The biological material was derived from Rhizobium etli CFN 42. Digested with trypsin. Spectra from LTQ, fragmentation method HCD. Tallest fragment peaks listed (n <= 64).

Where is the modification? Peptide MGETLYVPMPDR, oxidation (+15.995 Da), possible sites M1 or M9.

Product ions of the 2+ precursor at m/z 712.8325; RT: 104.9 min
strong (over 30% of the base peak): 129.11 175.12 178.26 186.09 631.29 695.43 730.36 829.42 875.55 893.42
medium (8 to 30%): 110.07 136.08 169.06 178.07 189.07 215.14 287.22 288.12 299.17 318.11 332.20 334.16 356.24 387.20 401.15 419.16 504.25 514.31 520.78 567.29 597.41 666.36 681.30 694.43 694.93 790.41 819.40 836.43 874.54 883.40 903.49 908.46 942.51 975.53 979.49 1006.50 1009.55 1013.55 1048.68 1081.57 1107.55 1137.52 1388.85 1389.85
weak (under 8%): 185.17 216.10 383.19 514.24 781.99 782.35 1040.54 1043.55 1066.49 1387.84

The peptide is MGETLYVPM[Oxidation]PDR; the site is M9. It is M9, and not M1, that fits y5 at 631.29, y6 at 730.36 and y7 at 893.42.

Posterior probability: 99%
Ions assigned: 136.08 -> imm Y, 175.12 -> y1, 189.07 -> b2, 288.12 -> GET internal, 318.11 -> b3, 387.20 -> y3, 401.15 -> b4-H2O, 419.16 -> b4, 514.24 -> b5-H2O, 567.29 -> y5-CH4SO, 631.29 -> y5, 666.36 -> y6-CH4SO, 730.36 -> y6, 829.42 -> y7-CH4SO, 893.42 -> y7, 942.51 -> y8-CH4SO, 1006.50 -> y8, 1043.55 -> y9-CH4SO, 1107.55 -> y9